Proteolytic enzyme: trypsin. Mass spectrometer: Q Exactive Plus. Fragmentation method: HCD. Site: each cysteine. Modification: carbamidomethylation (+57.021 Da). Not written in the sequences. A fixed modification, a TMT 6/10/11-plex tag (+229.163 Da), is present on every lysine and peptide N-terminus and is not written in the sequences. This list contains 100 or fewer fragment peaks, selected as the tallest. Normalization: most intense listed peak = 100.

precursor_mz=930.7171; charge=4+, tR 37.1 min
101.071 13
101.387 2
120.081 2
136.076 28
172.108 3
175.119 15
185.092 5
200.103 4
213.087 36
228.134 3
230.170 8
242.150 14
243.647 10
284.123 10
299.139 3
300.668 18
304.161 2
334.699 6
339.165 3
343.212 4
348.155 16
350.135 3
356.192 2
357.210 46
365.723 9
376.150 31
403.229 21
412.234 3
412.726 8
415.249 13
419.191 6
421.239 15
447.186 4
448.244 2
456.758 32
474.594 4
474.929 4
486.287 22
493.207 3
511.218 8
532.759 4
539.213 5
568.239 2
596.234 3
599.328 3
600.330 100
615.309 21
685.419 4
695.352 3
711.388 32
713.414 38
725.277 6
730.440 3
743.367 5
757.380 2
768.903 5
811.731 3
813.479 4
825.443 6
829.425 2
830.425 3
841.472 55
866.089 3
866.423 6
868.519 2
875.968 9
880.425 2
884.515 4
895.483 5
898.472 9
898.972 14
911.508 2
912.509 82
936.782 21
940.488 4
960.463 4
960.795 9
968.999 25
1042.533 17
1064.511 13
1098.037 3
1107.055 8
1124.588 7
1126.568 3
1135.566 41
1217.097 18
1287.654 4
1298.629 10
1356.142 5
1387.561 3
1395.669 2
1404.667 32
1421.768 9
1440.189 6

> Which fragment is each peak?
* 101.071 = immonium Q
* 120.081 = immonium F
* 136.076 = immonium Y
* 172.108 = internal QA-CO
* 175.119 = y1
* 185.092 = internal PS
* 200.103 = internal QA
* 213.087 = internal PD
* 228.134 = internal NL
* 230.170 = tag ion
* 242.150 = internal LQ
* 284.123 = internal APD
* 304.161 = y2
* 350.135 = internal YGE
* 356.192 = internal NLQ
* 376.150 = internal PDY
* 403.229 = y3
* 415.249 = b2
* 447.186 = internal APDY
* 474.594 = y10^3
* 474.929 = y10^3+i
* 486.287 = b3
* 532.759 = y9^2
* 539.213 = internal PDYY
* 596.234 = internal PDYYG
* 600.330 = b4
* 615.309 = y5
* 685.419 = a5
* 695.352 = y16^3
* 711.388 = y10^2
* 713.414 = b5
* 725.277 = internal PDYYGE
* 743.367 = y6
* 757.380 = y18^3
* 768.903 = y11^2
* 811.731 = y19^3
* 813.479 = a6
* 825.443 = y12^2
* 841.472 = b6
* 866.089 = y20^3
* 866.423 = y20^3+i
* 875.968 = y13^2
* 880.425 = y7
* 884.515 = a7
* 895.483 = b7-NH3
* 912.509 = b7
* 936.782 = y22^3
* 940.488 = y14^2
* 960.463 = y23^3
* 960.795 = y23^3+i
* 968.999 = y15^2
* 1042.533 = y16^2
* 1064.511 = y9
* 1107.055 = y17^2
* 1124.588 = b9
* 1126.568 = y18-H2O^2
* 1135.566 = y18^2
* 1217.097 = y19^2
* 1287.654 = b10
* 1298.629 = y20^2
* 1356.142 = y21^2
* 1395.669 = y22-H2O^2
* 1404.667 = y22^2
* 1421.768 = y10
* 1440.189 = y23^2

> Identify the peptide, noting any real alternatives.
NAANLQAPDYYGEFGETLDKPSHQPDVER
P(correct): 99%

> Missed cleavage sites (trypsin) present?
None.

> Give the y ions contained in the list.
y1, y2, y3, y5, y6, y7, y9, y10, y11, y12, y13, y14, y15, y16, y17, y18, y19, y20, y21, y22 and y23.

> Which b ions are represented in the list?
b2, b3, b4, b5, b6, b7, b9 and b10.

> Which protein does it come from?
Rhodanese-like domain-containing protein (DQK91_14105, A0A6P1ZFZ2), residues 15 to 43.